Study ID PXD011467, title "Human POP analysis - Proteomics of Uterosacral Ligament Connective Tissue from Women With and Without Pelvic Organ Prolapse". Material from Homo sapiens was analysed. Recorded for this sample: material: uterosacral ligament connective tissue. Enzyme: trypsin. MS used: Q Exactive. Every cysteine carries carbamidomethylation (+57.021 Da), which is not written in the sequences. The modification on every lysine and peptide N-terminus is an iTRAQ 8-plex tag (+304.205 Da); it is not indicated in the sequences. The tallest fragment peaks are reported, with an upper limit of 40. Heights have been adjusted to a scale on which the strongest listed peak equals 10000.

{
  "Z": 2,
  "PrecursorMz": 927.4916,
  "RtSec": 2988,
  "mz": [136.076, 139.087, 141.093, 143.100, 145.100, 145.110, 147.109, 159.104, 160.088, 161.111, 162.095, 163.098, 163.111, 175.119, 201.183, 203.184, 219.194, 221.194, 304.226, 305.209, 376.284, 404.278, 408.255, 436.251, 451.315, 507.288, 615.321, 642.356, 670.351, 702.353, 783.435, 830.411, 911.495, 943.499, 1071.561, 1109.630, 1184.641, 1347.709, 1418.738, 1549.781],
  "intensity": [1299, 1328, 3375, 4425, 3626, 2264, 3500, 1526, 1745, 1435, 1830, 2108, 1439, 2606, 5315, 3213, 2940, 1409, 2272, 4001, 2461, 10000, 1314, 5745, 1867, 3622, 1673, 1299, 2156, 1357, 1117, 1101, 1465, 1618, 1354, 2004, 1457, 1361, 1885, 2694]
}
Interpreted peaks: {"y1": 175.119, "y6": 615.321, "y7": 702.353, "y8": 830.411, "y9": 943.499, "y10": 1071.561, "y11": 1184.641, "y12": 1347.709, "y13": 1418.738, "b1": 436.251, "b2": 507.288, "b3": 670.351, "b4": 783.435, "b5": 911.495, "a1": 408.255, "a3": 642.356, "imm(Y)": 136.076}
Best candidate: MAYLQIQSPAGQSR
Confidence in the match: 0.99
Modifications: only the fixed ones
Formula: C73[13C]7H132N23[15N]O24S
Calculated mass: 1852.9772 Da
Mass error: -4.6 ppm
Matched intensity: 33%
Bond coverage: 9 of 13
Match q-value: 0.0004
Protein's organism: Homo sapiens
Measured neutral mass: 1852.969 Da
Residues whose order the peaks leave open: P9-S13